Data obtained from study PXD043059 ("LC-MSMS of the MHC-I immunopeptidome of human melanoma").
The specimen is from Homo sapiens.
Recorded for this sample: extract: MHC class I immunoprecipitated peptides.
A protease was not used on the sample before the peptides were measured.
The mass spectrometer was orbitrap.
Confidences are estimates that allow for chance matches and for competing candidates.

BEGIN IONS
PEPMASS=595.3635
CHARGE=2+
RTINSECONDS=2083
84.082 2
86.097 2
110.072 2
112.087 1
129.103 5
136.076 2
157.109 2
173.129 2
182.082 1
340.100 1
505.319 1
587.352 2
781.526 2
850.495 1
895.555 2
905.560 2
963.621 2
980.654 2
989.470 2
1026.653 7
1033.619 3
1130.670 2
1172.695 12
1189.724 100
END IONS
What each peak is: 84.082 = immonium K-17; 86.097 = immonium L/I; 112.087 = immonium R-17; 136.076 = immonium Y; 182.082 = y1; 781.526 = b6; 895.555 = b7; 905.560 = y7; 1033.619 = y8; 1189.724 = prec
Rank 1: RQKLVRNIY [0.90]
Matched intensity: 73%
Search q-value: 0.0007
Protein match: Lymphoid-specific helicase (HELLS, Q9NRZ9)
Species: Homo sapiens
Order not fixed by the main ion series: K3-R6